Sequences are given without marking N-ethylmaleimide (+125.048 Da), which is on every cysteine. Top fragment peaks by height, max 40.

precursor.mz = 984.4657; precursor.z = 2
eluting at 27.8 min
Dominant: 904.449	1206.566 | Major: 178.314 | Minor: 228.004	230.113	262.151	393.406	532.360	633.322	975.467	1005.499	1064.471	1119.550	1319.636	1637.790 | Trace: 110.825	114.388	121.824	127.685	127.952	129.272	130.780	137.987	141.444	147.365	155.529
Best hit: TQTGSSSISNTPSSGSINSR
Confidence: high
Mods: none | Chemical formula: C76H130N26O35 | Calculated mass: 1966.9192 Da | Share of listed intensity explained: 68% | Measured neutral mass: 1966.917 Da | Order taken from the database: T1-Q2, G4-S7, P12-S14, G15-N18, S19-R20
Annotation:
y(2): 262.151
y(6): 633.322
y(9): 904.449
y(10): 1005.499
y(11): 1119.550
y(12): 1206.566
y(13): 1319.636
y(17): 1637.790
b(2): 230.113
b(11): 1064.471
precursor-H2O^2+: 975.467

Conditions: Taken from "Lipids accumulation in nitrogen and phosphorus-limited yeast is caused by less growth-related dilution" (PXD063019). Species listed for the study: Yarrowia lipolytica and Rhodotorula toruloides. The sample: strain: IFO0880; material: cells; method: label-free data-dependent acquisition, Orbitrap Fusion Lumos. The protease used was trypsin. The peptide ions were fragmented by HCD.